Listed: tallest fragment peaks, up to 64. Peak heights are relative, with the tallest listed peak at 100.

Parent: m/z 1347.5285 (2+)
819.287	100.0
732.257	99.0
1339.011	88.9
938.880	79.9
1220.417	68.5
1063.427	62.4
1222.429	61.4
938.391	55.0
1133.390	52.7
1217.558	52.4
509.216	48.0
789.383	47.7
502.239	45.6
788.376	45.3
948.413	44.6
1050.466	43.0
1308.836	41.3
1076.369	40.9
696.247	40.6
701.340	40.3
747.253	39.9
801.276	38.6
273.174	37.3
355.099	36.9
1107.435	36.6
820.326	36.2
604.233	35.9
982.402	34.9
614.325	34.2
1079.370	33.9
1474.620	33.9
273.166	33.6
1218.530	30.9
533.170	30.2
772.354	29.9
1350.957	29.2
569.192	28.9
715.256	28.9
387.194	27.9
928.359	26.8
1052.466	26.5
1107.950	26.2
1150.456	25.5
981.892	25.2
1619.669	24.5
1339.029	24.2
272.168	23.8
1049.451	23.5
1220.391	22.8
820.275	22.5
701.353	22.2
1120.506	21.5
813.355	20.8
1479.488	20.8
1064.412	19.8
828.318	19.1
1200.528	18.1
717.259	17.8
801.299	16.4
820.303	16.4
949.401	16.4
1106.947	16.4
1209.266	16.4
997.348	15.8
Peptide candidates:
* C[+39.9949]PPGSSYSPC[+57.0215]GSPC[+57.0215]PATC[+57.0215]SSLNDPR: 70%
Neutral mass: 2693.042 Da
Peaks accounted for: b8 (819.287) | b7 (732.257) | b12 (1220.417) | y19++ (1063.427) | y17++ (938.391) | b11 (1133.390) | y11 (1217.558) | y7 (788.376) | y8 (948.413) | b10 (1076.369) | b8-H2O (801.276) | internal PATC[+57.0215]SS (604.233) | y18++ M+1 (982.402) | y5 (614.325) | y13 (1474.620) | b6 (569.192) | y3 (387.194) | y21++ (1150.456) | y18++ (981.892) | parent-NH3++ (1339.029) | y2 (272.168) | y9 (1049.451) | y6 (701.353) | y10 (1120.506) | y11-NH3 (1200.528) | y20++ (1106.947)

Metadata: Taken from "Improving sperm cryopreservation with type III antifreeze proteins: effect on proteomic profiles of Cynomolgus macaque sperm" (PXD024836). Proteolytic enzyme: trypsin. Instrument | timsTOF Pro.